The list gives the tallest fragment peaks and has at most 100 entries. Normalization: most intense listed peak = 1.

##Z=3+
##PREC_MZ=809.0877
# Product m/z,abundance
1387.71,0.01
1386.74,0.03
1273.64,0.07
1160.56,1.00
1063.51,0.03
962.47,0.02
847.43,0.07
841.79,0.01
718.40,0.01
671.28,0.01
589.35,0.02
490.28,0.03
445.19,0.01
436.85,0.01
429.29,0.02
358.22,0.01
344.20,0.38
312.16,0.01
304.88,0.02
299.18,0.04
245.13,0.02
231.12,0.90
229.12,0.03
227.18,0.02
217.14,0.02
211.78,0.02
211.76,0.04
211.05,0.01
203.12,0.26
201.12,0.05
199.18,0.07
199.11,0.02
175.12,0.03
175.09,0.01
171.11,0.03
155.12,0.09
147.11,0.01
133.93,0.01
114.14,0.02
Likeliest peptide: YPHSPVKVMIIPTDEEVMIAR
Reliability: 90%
Modified residues: none; Molecular formula: C109H177N27O31S2; Mass error: -5.5 ppm; Share of listed intensity explained: 49%; Bonds covered: 10 of 20; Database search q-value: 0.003; From protein: Acetate kinase (ackA, P37877); Taxon: Bacillus subtilis; Observed mass: 2424.241 Da; Termini: one end was not made by the enzyme; Order not fixed by the main ion series: Y1-M9, M18-A20
Annotated peaks:
- y1, 175.12
- y4, 490.28
- y5, 589.35
- y6, 718.40
- y7, 847.43
- y8, 962.47
- y9, 1063.51
- y10, 1160.56
- y11, 1273.64
- y12, 1386.74
- int VMI, 344.20
- int MII, 358.22

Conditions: Taxon: Bacillus subtilis subsp. subtilis str. 168. Recorded for this sample: strain: 168. The peptides come from proteins digested with trypsin. MS/MS acquired on Q Exactive.